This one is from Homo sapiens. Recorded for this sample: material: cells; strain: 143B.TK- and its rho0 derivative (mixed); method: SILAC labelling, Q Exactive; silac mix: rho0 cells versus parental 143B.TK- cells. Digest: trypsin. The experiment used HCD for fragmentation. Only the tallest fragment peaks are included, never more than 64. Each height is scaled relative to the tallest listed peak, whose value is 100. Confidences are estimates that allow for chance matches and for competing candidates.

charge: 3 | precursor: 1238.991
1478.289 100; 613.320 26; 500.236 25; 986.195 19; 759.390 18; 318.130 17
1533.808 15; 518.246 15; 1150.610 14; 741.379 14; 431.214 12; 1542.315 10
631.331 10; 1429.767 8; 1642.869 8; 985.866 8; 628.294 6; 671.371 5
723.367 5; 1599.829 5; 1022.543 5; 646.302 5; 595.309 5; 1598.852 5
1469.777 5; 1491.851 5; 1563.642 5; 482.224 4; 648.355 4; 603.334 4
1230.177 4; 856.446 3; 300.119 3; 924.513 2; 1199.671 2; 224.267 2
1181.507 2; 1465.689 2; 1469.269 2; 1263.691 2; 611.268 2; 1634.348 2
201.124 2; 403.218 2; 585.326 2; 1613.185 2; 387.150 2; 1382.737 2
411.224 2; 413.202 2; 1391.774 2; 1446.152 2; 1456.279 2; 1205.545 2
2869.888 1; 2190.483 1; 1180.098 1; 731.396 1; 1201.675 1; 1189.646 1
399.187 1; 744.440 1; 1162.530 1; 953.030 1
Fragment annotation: 671.371 = y(7), 924.513 = y(10), 1150.610 = y(12), 1263.691 = y(13), 1429.767 = y(28)^2, 1478.289 = y(29)^2, 1542.315 = y(30)^2, 1598.852 = y(31)^2, 318.130 = b(3), 431.214 = b(4), 518.246 = b(5), 631.331 = b(6), 759.390 = b(7), 856.446 = b(8), 1469.269 = y(29)-H2O^2, 1469.777 = y(29)-NH3^2, 1533.808 = y(30)-NH3^2, 300.119 = b(3)-H2O, 413.202 = b(4)-H2O, 500.236 = b(5)-H2O, 613.320 = b(6)-H2O, 741.379 = b(7)-H2O, 403.218 = a(4), 603.334 = a(6), 731.396 = a(7), 201.124 = int. LS
Candidate peptides:
- TTDLSIQPPSTDLELQAGQLDVKLPEGPVPEGAGLK as its M+1 isotope (90%)
Modifications: none
Chemical formula: C163H269N41O57
Calculated monoisotopic mass: 3712.9411 Da
Intensity explained: 71%
Source protein: Protein AHNAK2 (AHNAK2, Q8IVF2)
Protein positions: 1373-1408
Species: Homo sapiens
Neutral mass: 3713.951 Da (M+1 peak)
Order not shown by the fragments: T1-D3, P9-K23, P25-E26, G27-V29, P30-K36